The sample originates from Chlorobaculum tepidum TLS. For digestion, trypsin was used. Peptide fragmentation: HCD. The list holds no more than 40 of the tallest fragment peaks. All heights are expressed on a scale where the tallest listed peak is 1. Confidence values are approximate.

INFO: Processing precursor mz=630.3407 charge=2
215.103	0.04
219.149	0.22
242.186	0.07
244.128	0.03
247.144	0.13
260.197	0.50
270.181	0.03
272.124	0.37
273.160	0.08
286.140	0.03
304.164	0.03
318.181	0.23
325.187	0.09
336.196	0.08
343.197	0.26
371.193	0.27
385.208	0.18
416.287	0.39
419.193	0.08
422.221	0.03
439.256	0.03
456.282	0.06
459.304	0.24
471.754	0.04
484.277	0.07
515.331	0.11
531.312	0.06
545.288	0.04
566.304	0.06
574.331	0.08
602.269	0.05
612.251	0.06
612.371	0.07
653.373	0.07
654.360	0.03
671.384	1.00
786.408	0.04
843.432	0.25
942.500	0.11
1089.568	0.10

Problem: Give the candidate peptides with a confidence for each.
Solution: AVFVGDPN[+0.9840]GKVR (firm, 99%)

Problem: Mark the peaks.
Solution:
internal VGD 272.12
internal FVG 304.16
b3 318.18
y6^2 336.20
internal FVGD 419.19
y8^2 422.22
y4 459.30
y9^2 471.75
y10^2 545.29
y5 574.33
y6-NH3 654.36
y6 671.38
y7 786.41
y8 843.43
y9 942.50
y10 1089.57

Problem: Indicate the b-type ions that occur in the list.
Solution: b3.

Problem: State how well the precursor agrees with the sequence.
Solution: Calc. m/z 630.3408, error -0.1 ppm.

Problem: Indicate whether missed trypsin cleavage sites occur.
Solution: It contains 1, located after K10.